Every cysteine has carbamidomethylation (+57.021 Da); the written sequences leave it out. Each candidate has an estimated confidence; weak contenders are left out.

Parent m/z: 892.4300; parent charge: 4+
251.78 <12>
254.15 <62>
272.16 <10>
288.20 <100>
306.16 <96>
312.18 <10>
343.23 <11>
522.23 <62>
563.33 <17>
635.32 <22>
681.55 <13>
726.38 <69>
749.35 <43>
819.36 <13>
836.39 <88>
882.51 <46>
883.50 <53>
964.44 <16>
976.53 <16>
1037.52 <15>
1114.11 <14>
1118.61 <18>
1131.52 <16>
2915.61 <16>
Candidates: {"LSAVQFMLNNHTSEHFSFLGINNQSNLTDMR via the M+1 peak": 0.45, "LSAVQFMLNN[+0.9840]HTSEHFSFLGINNQSNLTDMR": 0.05, "LSAVQFMLN[+0.9840]NHTSEHFSFLGINNQSNLTDMR": 0.05}
Fragment annotation (best match): 306.16: y2; 522.23: y4; 635.32: y5; 749.35: y6; 836.39: y7; 964.44: y8; 272.16: b3; 819.36: y7-NH3; 254.15: b3-H2O

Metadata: Derived from Homo sapiens. Sample conditions: material: cultured cells; fraction: HILIC fraction 14. Peptides were produced with trypsin as the protease. Precursor fragmentation: HCD.